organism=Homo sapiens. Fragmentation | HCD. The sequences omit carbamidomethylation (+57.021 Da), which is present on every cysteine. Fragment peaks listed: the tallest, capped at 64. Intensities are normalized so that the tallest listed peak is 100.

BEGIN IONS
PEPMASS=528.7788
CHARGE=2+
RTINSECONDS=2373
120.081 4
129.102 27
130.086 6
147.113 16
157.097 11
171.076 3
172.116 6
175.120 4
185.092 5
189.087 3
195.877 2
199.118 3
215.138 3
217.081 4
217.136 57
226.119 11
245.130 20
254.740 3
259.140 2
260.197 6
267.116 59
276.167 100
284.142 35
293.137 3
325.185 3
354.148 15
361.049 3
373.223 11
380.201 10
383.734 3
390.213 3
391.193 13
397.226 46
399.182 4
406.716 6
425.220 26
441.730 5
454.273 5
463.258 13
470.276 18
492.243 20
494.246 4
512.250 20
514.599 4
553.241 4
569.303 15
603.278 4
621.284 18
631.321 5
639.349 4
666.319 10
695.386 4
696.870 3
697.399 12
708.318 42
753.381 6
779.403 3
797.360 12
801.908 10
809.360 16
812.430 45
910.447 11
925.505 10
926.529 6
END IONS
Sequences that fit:
1. MLDKDGHIK	near certain
PTMs: none | Mass error: -0.3 ppm | Share of listed intensity explained: 32% | Residues whose order the peaks leave open: G6-H7
Fragment ions: [(147.113, "y(1)"), (260.197, "y(2)"), (454.273, "y(4)"), (569.303, "y(5)"), (697.399, "y(6)"), (812.430, "y(7)"), (406.716, "y(7)++"), (925.505, "y(8)"), (463.258, "y(8)++"), (245.130, "b(2)"), (603.278, "b(5)"), (797.360, "b(7)"), (399.182, "b(7)++"), (910.447, "b(8)"), (129.102, "y(1)-H2O"), (130.086, "y(1)-NH3"), (293.137, "b(5)-H2O++"), (217.136, "a(2)")]